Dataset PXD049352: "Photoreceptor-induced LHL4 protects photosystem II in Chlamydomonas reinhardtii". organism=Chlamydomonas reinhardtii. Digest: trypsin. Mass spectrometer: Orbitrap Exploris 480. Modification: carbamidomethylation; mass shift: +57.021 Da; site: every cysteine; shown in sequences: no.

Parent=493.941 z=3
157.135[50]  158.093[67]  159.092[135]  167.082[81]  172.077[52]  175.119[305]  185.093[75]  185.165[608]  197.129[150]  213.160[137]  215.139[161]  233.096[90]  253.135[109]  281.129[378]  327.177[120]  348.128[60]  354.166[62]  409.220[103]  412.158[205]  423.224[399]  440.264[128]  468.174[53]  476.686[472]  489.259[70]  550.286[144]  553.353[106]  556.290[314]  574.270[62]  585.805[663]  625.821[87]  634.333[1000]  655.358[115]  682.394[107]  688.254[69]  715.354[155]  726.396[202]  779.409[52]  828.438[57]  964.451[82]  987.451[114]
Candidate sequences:
- LVPADRLPEQWR (0.99)
Explained intensity: 54%; Cleavages seen: 7 of 11; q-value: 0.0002; Taxon: Chlamydomonas reinhardtii
Explained peaks: y1 +R at 175.119 | y3 +QW at 489.259 | y5 +PE at 715.354 | y6 +L at 828.438 | y8^2 +DR at 550.286 | y9^2 +A at 585.805 | y10^2 +P at 634.333 | y10^3 at 423.224 | b2 +LV at 213.160 | y1-NH3 at 158.093 | y10-NH3^2 at 625.821 | a2 at 185.165 | internal VP at 197.129 | imm. W at 159.092